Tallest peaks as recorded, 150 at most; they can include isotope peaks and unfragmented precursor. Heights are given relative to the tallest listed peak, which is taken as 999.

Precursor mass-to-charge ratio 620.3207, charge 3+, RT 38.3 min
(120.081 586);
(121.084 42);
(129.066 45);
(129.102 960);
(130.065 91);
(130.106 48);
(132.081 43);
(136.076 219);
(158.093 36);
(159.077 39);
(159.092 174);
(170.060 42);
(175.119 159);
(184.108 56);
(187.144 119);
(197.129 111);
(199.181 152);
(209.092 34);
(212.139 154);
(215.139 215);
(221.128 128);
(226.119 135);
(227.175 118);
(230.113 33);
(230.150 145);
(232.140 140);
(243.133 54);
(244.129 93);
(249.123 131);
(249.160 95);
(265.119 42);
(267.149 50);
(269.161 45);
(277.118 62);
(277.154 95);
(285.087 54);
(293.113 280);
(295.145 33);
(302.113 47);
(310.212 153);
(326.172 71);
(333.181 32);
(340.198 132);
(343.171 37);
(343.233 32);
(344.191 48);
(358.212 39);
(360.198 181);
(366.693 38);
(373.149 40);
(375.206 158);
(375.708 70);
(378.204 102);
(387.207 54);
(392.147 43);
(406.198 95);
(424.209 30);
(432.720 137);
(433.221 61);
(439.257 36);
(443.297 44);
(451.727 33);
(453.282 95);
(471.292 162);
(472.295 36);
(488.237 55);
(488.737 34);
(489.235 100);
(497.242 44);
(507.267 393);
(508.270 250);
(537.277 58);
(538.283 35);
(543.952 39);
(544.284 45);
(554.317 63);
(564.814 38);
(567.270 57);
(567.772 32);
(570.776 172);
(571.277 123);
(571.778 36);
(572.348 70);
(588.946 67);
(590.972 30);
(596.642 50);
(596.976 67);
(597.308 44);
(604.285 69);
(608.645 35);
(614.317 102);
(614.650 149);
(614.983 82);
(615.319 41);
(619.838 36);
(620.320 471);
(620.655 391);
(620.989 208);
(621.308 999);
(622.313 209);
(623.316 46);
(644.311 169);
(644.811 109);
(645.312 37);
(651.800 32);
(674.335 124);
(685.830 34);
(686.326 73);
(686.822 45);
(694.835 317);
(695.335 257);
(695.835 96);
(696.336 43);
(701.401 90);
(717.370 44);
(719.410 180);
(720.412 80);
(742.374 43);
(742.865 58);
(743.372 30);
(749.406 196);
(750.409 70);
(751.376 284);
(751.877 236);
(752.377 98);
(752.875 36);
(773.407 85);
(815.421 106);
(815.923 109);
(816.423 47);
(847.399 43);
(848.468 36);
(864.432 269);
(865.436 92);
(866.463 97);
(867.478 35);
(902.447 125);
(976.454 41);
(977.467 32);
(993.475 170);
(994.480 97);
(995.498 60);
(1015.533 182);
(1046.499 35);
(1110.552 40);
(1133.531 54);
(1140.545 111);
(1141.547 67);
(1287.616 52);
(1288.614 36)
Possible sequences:
1. AGTKITFFEDKNFQGR (prob. 99%)
PTMs: none
Elemental formula: C84H127N23O25
Calculated mass: 1857.9373 Da
Mass error: +1.6 ppm
Bonds covered: 14 of 15
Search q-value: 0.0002
Protein match: Gamma-crystallin S (CRYGS, P06504)
Protein's organism: Bos taurus
Observed mass: 1857.940 Da
Stretches of unproven order: K11-N12
Peak annotations: imm F (120.08), imm F isotope (121.08), b2 (129.07), y1-NH3 (158.09), internal GT (159.08), y1 (175.12), internal IT-CO (187.14), internal IT-H2O (197.13), internal TK-H2O (212.14), internal IT (215.14), internal TF-CO (221.13), b3 (230.11), internal TK (230.15), y2 (232.14), internal DK (244.13), internal TF (249.12), internal FF-CO (267.15), internal FE (277.12), internal FF (295.15), b4-H2O (340.20), y3-NH3 (343.17), internal TKI (343.23), b4 (358.21), y3 (360.20), y6-NH3++ (366.69), y6++ (375.21), y6++ isotope (375.71), internal FED (392.15), y7-NH3++ (424.21), y7++ (432.72), y7++ isotope (433.22), a5 (443.30), b5-H2O (453.28), b5 (471.29), b5 isotope (472.30), y8-H2O++ (488.24), y8-H2O++ isotope (488.74), y8++ (497.24), y4 (507.27), y4 isotope (508.27), y13+++ (543.95), y13+++ isotope (544.28), y9++ (570.78), y9++ isotope (571.28), y9++ 2nd isotope (571.78), y15+++ (596.64), y15+++ isotope (596.98), y15+++ 2nd isotope (597.31), y5-NH3 (604.29), prec-H2O+++ (614.32), prec-NH3+++ (614.65), prec-NH3+++ isotope (614.98), prec-NH3+++ 2nd isotope (615.32), prec+++ (620.32), prec+++ isotope (620.66), prec+++ 2nd isotope (620.99), y10++ (644.31), y10++ isotope (644.81), y10++ 2nd isotope (645.31), y11-H2O++ (685.83), y11-NH3++ (686.33), y11-NH3++ isotope (686.82), y11++ (694.84), y11++ isotope (695.34), y11++ 2nd isotope (695.84), y11++ 3rd isotope (696.34), b7-H2O (701.40), b7 (719.41), b7 isotope (720.41), y12-H2O++ (742.37), y12-NH3++ (742.87), y12-NH3++ isotope (743.37), y6 (749.41), y6 isotope (750.41), y12++ (751.38), y12++ isotope (751.88), y12++ 2nd isotope (752.38), y12++ 3rd isotope (752.88), y13++ (815.42), y13++ isotope (815.92), y13++ 2nd isotope (816.42), y7-NH3 (847.40), b8-H2O (848.47), y7 (864.43), y7 isotope (865.44), y8-NH3 (976.45), y8-NH3 isotope (977.47), y8 (993.48), y8 isotope (994.48), b10 (1110.55), y9 (1140.55), y9 isotope (1141.55), y10 (1287.62), y10 isotope (1288.61)

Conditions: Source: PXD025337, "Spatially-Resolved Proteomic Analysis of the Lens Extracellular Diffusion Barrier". This one is from Bos taurus. Recorded for this sample: material: lens cortex (laser capture microdissected). The protease here was trypsin. Instrument and fragmentation method: Q Exactive Plus, HCD.